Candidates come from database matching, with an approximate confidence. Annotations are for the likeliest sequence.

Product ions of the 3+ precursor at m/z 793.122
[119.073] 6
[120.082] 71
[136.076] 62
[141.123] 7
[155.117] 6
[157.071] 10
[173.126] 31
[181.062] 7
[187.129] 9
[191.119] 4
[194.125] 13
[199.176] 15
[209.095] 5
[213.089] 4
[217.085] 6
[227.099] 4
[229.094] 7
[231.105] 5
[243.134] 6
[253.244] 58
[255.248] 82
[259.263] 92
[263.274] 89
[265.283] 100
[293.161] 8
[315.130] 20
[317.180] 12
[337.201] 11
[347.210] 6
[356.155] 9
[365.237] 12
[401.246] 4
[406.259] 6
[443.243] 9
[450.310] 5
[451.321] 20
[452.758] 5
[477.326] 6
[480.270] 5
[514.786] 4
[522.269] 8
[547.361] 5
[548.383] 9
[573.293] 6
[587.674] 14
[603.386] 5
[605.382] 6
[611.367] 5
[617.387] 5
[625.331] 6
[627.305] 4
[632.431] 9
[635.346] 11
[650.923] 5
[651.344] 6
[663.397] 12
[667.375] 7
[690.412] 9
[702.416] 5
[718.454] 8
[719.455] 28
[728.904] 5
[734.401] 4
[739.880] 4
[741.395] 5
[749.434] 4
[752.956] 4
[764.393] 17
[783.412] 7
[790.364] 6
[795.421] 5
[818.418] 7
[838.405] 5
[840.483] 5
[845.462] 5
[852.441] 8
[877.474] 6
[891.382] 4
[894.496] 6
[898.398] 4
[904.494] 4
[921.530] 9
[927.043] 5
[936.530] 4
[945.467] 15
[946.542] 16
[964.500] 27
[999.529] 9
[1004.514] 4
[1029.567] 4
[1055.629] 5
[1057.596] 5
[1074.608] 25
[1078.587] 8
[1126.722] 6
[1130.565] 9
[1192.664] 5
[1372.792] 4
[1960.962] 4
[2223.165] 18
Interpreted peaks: 136.076 -> Y immonium | 406.259 -> b1 | 522.269 -> y4 | 632.431 -> b3 | 635.346 -> y5 | 719.455 -> b4 | 764.393 -> y6 | 877.474 -> y7 | 964.500 -> y8 | 1074.608 -> b7
Likeliest peptide: [+304.2071]-TLLSPEEILLSIEIPYSR, probability 99%
Modifications: a TMTpro tag on the N-terminus
Elemental formula: C103[13C]7H182N22[15N]2O33
Intensity explained: 15%
Cleavages seen: 9 of 17
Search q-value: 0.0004
Order taken from the database: P5-E7, P15-R18

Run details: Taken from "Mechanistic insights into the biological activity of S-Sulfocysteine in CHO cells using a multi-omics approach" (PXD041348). Biological source: Cricetulus griseus. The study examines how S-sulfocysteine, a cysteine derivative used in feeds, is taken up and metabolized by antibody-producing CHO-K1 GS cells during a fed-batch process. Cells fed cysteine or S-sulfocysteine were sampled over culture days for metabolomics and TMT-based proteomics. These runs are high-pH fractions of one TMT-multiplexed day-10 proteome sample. Experimental condition: run type: fraction series; strain: CHO-K1 GS; material: cells; extract: tryptic peptides, high pH reversed-phase fraction; fraction: fraction 3. The protease used was trypsin. Run on timsTOF Pro.